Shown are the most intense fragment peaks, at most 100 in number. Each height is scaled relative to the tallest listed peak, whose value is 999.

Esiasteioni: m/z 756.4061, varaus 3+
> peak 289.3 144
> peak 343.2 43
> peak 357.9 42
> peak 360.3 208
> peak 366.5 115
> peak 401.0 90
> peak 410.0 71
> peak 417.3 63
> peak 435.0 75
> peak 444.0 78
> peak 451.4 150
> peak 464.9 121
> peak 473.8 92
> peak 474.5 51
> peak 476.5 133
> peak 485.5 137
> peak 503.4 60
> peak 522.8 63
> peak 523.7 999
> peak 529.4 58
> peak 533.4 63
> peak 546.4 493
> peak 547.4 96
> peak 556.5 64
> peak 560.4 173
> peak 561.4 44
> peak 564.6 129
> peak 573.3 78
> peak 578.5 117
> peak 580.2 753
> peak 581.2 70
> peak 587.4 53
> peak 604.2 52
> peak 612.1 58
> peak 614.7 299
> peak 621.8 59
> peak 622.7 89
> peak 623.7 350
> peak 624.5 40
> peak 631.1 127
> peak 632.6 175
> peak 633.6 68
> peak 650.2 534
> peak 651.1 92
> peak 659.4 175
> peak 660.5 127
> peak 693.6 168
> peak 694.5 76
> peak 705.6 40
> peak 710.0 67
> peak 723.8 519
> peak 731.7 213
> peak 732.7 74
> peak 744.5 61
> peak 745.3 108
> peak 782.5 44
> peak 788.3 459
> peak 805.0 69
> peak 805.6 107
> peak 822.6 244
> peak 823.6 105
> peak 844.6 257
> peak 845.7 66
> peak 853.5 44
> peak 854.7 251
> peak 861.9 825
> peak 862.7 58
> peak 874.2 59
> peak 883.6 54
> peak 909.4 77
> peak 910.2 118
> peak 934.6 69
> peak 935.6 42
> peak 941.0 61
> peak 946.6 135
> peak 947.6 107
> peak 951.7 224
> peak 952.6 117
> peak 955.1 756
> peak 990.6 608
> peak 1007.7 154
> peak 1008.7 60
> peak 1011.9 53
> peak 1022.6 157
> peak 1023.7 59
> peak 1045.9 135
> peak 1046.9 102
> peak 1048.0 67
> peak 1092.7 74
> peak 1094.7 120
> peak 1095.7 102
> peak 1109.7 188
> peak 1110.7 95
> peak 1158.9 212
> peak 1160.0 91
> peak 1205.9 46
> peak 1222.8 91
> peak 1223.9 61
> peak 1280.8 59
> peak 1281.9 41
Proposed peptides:
* [+304.2071]-DLVVSQVISAEEFWANR, 99%
Molecular formula: C96[13C]7H160N24[15N]2O31
Theoretical neutral mass: 2266.1918 Da
Precursor mass error: +2.0 ppm
Share of listed intensity explained: 57%
Bond coverage: 13 of 16
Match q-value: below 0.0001
Order not shown by the fragments: D1-L2, S5-Q6, N16-R17
Peak assignments: {"289.3": "y2", "360.3": "y3", "476.5": "y7++", "523.7": "b7++", "529.4": "y4-NH3", "533.4": "b2", "546.4": "y4", "547.4": "y4 M+1", "580.2": "b8++", "612.1": "y10++", "623.7": "b9++", "632.6": "b3", "633.6": "b3 M+1", "650.2": "b10-H2O++", "659.4": "b10++", "693.6": "y5", "694.5": "y5 M+1", "723.8": "b11++", "731.7": "b4", "732.7": "b4 M+1", "788.3": "b12++", "822.6": "y6", "823.6": "y6 M+1", "861.9": "b13++", "934.6": "y7-NH3", "935.6": "y7-NH3 M+1", "946.6": "b6", "951.7": "y7", "952.6": "y7 M+1", "1022.6": "y8", "1023.7": "y8 M+1", "1045.9": "b7", "1046.9": "b7 M+1", "1109.7": "y9", "1110.7": "y9 M+1", "1158.9": "b8", "1160.0": "b8 M+1", "1222.8": "y10", "1223.9": "y10 M+1"}

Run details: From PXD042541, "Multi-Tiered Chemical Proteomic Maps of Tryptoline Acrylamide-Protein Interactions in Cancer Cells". The sample comes from Homo sapiens. The sample: strain: Ramos; material: cells. For digestion, trypsin was used. Dissociation method: CID. MS2 resolution: low (0.5 m/z tolerance).